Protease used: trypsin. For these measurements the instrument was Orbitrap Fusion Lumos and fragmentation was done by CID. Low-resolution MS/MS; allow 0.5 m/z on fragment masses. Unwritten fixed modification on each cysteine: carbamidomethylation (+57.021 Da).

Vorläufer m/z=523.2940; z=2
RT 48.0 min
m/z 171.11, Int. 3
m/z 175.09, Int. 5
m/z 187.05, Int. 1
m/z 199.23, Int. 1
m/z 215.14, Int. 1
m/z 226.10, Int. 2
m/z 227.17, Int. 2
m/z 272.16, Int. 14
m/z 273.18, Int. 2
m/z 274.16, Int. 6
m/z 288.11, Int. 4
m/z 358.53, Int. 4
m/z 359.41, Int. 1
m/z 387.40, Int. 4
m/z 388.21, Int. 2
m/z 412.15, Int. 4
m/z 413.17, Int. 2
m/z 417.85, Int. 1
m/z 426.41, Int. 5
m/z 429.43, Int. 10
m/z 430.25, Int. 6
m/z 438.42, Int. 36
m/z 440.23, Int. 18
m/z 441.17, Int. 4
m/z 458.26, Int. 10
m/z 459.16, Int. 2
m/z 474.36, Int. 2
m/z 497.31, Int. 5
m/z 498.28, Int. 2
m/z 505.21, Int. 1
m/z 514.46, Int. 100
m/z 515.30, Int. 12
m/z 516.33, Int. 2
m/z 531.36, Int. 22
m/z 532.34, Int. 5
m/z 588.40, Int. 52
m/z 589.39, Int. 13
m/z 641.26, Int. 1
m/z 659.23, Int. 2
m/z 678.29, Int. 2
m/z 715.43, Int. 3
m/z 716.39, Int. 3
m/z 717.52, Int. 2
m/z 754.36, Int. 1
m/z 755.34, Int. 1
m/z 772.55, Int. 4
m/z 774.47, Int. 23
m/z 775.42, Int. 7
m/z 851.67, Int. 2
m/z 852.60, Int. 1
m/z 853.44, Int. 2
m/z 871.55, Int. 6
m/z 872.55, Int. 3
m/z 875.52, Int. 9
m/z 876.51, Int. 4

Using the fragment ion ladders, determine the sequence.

The precursor's neutral mass is 1044.573 Da, given m/z 523.2940 and charge 2+.

y ladder from the C-terminus, baseline water + proton = 19.018:
y1 175.09: +156.07 = R
y2 274.16: +99.07 = V
y3 387.40: +113.24 = L/I
y4 474.36: +86.96 = S
y5 531.36: +57.00 = G
y6 588.40: +57.04 = G
y7 774.47: +186.07 = W
y8 875.52: +101.05 = T
The last y ion falls 170.06 short of MH+, which corresponds to a gap that could be A + V, or G + L/I

In the b series, reading runs from the N-terminus and begins at a proton (1.007):
b2 171.11: +170.10 = a gap that could be A + V, or G + L/I
b3 272.16: +101.05 = T
b4 458.26: +186.10 = W
b(n) 772.55: +314.29 = a gap that could be K/Q + W
b(n) 871.55: +99.00 = V
MH+ - H2O - last b ion: 156.02 = R

So far the sequence reads <gap 170.10>TWGGSLVR, with masses in place of the unread parts. I and L are not distinguished.

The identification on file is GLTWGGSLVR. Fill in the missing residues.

170.10 = GL (calculated 170.106)
The whole peptide comes to 1044.572 Da, against 1044.573 measured.

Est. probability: 99%
Peak annotations:
- 514.46: parent-H2O++
- 588.40: y6
- 438.42: y8++
- 774.47: y7
- 531.36: y5
- 440.23: b4-H2O
- 272.16: b3
- 589.39: y6 isotope
- 458.26: b4
- 429.43: y8-H2O++
- 875.52: y8
- 775.42: y7 isotope
- 871.55: b9
- 274.16: y2
- 532.34: y5 isotope
- 175.09: y1
- 497.31: b5-H2O
- 441.17: b4-H2O isotope
- 387.40: y3
- 772.55: b8
- 876.51: y8 isotope
- 872.55: b9 isotope
- 171.11: b2
- 474.36: y4
- 459.16: b4 isotope
- 853.44: b9-H2O
- 498.28: b5-H2O isotope
- 388.21: y3 isotope